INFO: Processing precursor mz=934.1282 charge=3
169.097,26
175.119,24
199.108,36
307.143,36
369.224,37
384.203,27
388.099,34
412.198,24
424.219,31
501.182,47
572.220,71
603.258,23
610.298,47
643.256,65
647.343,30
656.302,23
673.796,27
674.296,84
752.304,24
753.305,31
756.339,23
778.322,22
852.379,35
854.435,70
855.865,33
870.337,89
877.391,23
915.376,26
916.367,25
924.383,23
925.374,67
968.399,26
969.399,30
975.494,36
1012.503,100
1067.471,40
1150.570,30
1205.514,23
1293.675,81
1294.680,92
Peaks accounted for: y1 = 175.119; y3 = 369.224; int PAGW = 412.198; int PTPAG = 424.219; int PTPAGW = 610.298; y13^2 = 647.343; b8 = 852.379; y8 = 854.435; y10 = 1012.503; y13 = 1293.675; y13 isotope = 1294.680
Putative IDs:
- [Acetyl]-AEPTPAGWPSAPAMTPALGTPSETAPPR (low, 60%)
- another sequence or form (low, 40%)

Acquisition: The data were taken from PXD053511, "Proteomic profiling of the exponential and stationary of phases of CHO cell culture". The sample material stems from Cricetulus griseus. Experimental condition: strain: CHO-K1GS (non-antibody producing); material: cell pellet; medium: CD FortiCHO with 4 mM L-glutamine; treatment: cycloheximide before harvest; dose: 100 µg/ml for 5 min; time: 96 h (exponential phase). The protease used was trypsin. Fragment spectra were generated by HCD and measured on Orbitrap Eclipse.